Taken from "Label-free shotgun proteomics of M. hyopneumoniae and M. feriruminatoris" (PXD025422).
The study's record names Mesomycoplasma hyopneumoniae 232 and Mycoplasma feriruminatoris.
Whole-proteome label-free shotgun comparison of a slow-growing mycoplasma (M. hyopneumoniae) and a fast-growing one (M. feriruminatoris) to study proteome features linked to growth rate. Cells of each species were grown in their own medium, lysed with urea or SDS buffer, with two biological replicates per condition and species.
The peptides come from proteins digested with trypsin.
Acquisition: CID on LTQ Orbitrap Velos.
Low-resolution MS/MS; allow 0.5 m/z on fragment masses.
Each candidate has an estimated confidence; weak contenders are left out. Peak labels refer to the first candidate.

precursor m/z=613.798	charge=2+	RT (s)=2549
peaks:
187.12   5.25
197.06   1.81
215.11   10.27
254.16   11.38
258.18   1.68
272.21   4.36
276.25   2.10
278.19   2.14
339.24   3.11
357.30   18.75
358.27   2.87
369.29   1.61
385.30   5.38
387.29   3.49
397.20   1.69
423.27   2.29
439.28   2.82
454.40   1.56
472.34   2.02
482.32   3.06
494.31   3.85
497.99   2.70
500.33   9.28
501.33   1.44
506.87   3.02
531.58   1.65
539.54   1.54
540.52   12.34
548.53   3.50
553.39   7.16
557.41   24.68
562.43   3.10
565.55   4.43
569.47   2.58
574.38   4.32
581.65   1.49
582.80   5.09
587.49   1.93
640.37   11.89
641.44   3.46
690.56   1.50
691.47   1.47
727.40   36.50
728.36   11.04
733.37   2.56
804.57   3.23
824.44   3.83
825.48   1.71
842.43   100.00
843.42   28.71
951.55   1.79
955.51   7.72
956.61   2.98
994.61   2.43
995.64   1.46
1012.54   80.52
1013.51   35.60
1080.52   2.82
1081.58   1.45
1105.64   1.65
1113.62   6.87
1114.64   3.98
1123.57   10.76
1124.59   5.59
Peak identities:
| m/z | ion |
|---|---|
| 276.25 | y2 +EK |
| 439.28 | y3 +Y |
| 553.39 | y4 +N |
| 640.37 | y5 +S |
| 727.40 | y6 +S |
| 842.43 | y7 +D |
| 955.51 | y8 +I |
| 1012.54 | y9 +G |
| 506.87 | y9^2 |
| 1113.62 | y10 +T |
| 557.41 | y10^2 |
| 215.11 | b2 +LT |
| 272.21 | b3 +G |
| 385.30 | b4 +I |
| 500.33 | b5 +D |
| 951.55 | b9 |
| 1080.52 | b10 +E |
| 824.44 | y7-H2O |
| 994.61 | y9-H2O |
| 254.16 | b3-H2O |
| 482.32 | b5-H2O |
| 569.47 | b6-H2O |
| 187.12 | a2 |
| 357.30 | a4 |
| 472.34 | a5 |
| 501.33 | b5 isotope |
| 641.44 | y5 isotope |
| 728.36 | y6 isotope |
| 843.42 | y7 isotope |
| 956.61 | y8 isotope |
| 995.64 | y9-H2O isotope |
| 1013.51 | y9 isotope |
| 1081.58 | b10 isotope |
| 1114.64 | y10 isotope |
Candidates:
1. LTGIDSSNYEK (99%)
Share of listed intensity explained: 83%
Bonds covered: 10 of 10
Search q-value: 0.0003
Neutral mass: 1225.581 Da